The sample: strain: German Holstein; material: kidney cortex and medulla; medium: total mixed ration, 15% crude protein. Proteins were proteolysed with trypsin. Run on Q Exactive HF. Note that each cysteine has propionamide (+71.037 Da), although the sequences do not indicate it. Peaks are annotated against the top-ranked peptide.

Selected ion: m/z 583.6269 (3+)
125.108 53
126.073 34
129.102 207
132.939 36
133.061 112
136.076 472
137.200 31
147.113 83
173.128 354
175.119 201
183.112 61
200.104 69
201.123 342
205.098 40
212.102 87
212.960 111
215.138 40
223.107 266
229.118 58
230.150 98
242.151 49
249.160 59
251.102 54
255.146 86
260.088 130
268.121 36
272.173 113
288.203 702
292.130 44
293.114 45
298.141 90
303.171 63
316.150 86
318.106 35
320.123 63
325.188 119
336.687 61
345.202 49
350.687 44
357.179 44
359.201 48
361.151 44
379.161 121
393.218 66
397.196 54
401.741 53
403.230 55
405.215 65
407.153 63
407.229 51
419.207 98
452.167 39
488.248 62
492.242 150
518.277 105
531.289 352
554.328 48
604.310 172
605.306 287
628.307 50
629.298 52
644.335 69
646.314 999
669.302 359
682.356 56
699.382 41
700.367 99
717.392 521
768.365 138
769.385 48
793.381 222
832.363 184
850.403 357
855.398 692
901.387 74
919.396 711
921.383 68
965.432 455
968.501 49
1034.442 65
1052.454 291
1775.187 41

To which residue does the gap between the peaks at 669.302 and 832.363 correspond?
That is a gap of 163.061, so it matches tyrosine (Y) (residue mass 163.063).

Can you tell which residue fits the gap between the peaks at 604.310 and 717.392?
The separation is 113.082, consistent with leucine or isoleucine (L/I) at residue mass 113.084.

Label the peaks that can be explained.
136.076 (imm(Y)), 175.119 (y1), 230.150 (b2), 255.146 (y2-NH3), 272.173 (y2), 325.188 (int PNL), 350.687 (b6-NH3++), 359.201 (b6++), 393.218 (b3), 407.229 (b7-NH3++), 419.207 (y3), 488.248 (int YPNL), 604.310 (b5), 605.306 (y5-CH4SO), 669.302 (y5), 699.382 (b6-H2O), 700.367 (b6-NH3), 717.392 (b6), 768.365 (y6-CH4SO), 832.363 (y6), 855.398 (y7-CH4SO), 901.387 (y7-H2O), 919.396 (y7)

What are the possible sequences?
TKYPNLISYSYM[Oxidation]PR
Assignment confidence: high